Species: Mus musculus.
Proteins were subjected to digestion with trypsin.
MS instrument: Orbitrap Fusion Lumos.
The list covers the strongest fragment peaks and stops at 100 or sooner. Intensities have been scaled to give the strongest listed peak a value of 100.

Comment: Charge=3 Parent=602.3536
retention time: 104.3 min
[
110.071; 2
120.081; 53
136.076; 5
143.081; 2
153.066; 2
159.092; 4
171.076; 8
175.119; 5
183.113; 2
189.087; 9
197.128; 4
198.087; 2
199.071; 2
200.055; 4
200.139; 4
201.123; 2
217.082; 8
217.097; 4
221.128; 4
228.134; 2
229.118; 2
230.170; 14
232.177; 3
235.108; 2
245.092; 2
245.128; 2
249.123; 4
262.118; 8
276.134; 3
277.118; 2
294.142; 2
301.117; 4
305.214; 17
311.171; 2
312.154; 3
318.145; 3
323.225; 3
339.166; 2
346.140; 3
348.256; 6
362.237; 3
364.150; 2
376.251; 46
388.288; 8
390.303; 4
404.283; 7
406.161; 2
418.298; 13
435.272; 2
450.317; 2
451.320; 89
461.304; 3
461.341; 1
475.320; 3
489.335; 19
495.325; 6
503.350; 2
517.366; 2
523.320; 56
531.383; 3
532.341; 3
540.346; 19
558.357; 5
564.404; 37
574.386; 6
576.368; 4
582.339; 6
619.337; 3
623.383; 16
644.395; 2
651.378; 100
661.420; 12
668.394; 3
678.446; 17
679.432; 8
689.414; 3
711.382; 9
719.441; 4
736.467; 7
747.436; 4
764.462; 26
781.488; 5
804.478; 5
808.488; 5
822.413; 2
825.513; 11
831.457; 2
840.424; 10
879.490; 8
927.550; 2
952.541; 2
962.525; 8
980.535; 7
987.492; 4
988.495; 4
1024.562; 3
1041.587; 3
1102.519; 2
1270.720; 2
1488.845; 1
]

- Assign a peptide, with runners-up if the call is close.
  (tmtpro)-AFQIN(deam)TFNLK(tmtpro) (confidence 0.98)

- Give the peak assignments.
  120.081 = imm. F; 189.087 = internal N(deam)T-CO; 199.071 = internal N(deam)T-H2O; 200.139 = internal NL-CO; 201.123 = internal IN(deam)-CO; 217.082 = internal N(deam)T; 221.128 = internal TF-CO; 228.134 = internal NL; 229.118 = internal IN(deam); 249.123 = internal TF; 262.118 = internal FN; 276.134 = internal FQ; 305.214 = intact tag; 346.140 = internal N(deam)TF-H2O; 348.256 = a(1)+; 364.150 = internal N(deam)TF; 376.251 = b(1)+; 451.320 = y(1)+; 495.325 = a(2)+; 523.320 = b(2)+; 564.404 = y(2)+; 623.383 = a(3)+; 651.378 = b(3)+; 661.420 = y(3)-NH3+; 678.446 = y(3)+; 736.467 = a(4)+; 747.436 = b(4)-NH3+; 764.462 = b(4)+; 808.488 = y(4)-NH3+; 825.513 = y(4)+; 879.490 = b(5)+; 952.541 = a(6)+; 962.525 = b(6)-H2O+; 980.535 = b(6)+; 1024.562 = y(6)-NH3+; 1041.587 = y(6)+